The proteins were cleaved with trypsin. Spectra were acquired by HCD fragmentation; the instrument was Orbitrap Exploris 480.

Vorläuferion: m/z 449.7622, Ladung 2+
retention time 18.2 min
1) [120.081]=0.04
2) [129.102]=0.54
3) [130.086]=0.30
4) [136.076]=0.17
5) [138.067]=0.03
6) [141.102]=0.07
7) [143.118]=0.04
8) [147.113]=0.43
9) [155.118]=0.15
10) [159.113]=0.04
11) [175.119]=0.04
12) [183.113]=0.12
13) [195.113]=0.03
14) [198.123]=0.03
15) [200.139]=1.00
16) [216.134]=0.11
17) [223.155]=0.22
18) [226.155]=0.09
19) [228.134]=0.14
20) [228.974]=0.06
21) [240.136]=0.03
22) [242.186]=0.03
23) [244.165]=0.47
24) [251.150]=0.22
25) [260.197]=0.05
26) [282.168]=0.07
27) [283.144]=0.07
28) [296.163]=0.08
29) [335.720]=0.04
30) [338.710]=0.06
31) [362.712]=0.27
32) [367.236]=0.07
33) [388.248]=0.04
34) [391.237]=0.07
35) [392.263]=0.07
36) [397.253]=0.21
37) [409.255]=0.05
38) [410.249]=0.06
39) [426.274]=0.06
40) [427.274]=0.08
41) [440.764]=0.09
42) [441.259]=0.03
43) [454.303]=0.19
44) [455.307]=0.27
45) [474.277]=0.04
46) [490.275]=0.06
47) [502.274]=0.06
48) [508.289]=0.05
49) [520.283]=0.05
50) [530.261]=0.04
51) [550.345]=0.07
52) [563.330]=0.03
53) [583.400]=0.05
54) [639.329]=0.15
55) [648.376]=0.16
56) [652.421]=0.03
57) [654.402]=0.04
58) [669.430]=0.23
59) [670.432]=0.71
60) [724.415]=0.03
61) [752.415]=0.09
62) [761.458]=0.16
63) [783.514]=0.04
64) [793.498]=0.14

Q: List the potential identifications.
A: HLKEMIK [very strong]

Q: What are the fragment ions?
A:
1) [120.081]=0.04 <n/a>
2) [129.102]=0.54 <y1-H2O>
3) [130.086]=0.30 <y1-NH3>
4) [136.076]=0.17 <n/a>
5) [138.067]=0.03 <n/a>
6) [141.102]=0.07 <n/a>
7) [143.118]=0.04 <n/a>
8) [147.113]=0.43 <y1>
9) [155.118]=0.15 <n/a>
10) [159.113]=0.04 <n/a>
11) [175.119]=0.04 <n/a>
12) [183.113]=0.12 <n/a>
13) [195.113]=0.03 <n/a>
14) [198.123]=0.03 <n/a>
15) [200.139]=1.00 <n/a>
16) [216.134]=0.11 <n/a>
17) [223.155]=0.22 <a2>
18) [226.155]=0.09 <n/a>
19) [228.134]=0.14 <n/a>
20) [228.974]=0.06 <n/a>
21) [240.136]=0.03 <n/a>
22) [242.186]=0.03 <y2-H2O>
23) [244.165]=0.47 <n/a>
24) [251.150]=0.22 <b2>
25) [260.197]=0.05 <y2>
26) [282.168]=0.07 <n/a>
27) [283.144]=0.07 <n/a>
28) [296.163]=0.08 <n/a>
29) [335.720]=0.04 <n/a>
30) [338.710]=0.06 <n/a>
31) [362.712]=0.27 <n/a>
32) [367.236]=0.07 <n/a>
33) [388.248]=0.04 <n/a>
34) [391.237]=0.07 <y3>
35) [392.263]=0.07 <n/a>
36) [397.253]=0.21 <n/a>
37) [409.255]=0.05 <n/a>
38) [410.249]=0.06 <n/a>
39) [426.274]=0.06 <n/a>
40) [427.274]=0.08 <n/a>
41) [440.764]=0.09 <n/a>
42) [441.259]=0.03 <n/a>
43) [454.303]=0.19 <n/a>
44) [455.307]=0.27 <n/a>
45) [474.277]=0.04 <n/a>
46) [490.275]=0.06 <b4-H2O>
47) [502.274]=0.06 <y4-H2O>
48) [508.289]=0.05 <b4>
49) [520.283]=0.05 <y4>
50) [530.261]=0.04 <n/a>
51) [550.345]=0.07 <n/a>
52) [563.330]=0.03 <n/a>
53) [583.400]=0.05 <n/a>
54) [639.329]=0.15 <b5>
55) [648.376]=0.16 <y5>
56) [652.421]=0.03 <n/a>
57) [654.402]=0.04 <n/a>
58) [669.430]=0.23 <n/a>
59) [670.432]=0.71 <n/a>
60) [724.415]=0.03 <a6>
61) [752.415]=0.09 <b6>
62) [761.458]=0.16 <y6>
63) [783.514]=0.04 <n/a>
64) [793.498]=0.14 <n/a>

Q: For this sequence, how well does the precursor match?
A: The calculated m/z comes out at 449.7626, for an error of -0.8 ppm.

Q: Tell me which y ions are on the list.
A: y1, y2, y3, y4, y5 and y6.

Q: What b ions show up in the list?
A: b2, b4, b5 and b6.